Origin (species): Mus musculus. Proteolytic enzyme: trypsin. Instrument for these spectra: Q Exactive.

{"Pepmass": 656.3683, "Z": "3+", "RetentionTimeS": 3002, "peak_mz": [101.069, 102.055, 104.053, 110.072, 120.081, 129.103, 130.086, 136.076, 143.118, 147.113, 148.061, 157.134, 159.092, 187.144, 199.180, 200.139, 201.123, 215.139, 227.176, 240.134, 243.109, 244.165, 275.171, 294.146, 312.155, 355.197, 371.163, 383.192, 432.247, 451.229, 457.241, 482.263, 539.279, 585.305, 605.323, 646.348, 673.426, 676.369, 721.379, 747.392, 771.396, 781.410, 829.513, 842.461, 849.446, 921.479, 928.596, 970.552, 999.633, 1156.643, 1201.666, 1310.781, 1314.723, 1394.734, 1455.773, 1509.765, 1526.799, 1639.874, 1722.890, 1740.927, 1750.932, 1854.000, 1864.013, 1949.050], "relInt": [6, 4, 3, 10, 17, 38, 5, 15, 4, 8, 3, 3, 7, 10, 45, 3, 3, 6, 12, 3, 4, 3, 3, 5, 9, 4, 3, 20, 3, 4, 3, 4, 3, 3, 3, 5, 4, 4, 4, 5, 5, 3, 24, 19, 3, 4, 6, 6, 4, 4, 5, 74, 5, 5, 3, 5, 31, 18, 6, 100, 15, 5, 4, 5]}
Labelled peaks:
y1 +K	147.113
y2 +Q	275.171
y5 +EEL	646.348
y7 +PV	842.461
y8 +K	970.552
y9 +W	1156.643
y12 +NQQ	1526.799
y13 +I	1639.874
y14 +T	1740.927
y15 +I	1854.000
b2 +LI	227.176
y1-18	129.103
y1-17	130.086
y11-18	1394.734
y12-17	1509.765
y14-18	1722.890
b13-18^2	781.410
a2	199.180
internal IT-28	187.144
internal IT	215.139
internal NQ	243.109
internal TINQ	457.241
immonium Q	101.069
immonium E	102.055
immonium W	159.092
Best candidate: LITINQQWKPVEELQK
Confidence in the match: 0.99
Next best: none in contention
Molecular formula: C90H147N23O26 | Mass error: -2.9 ppm | Organism: Mus musculus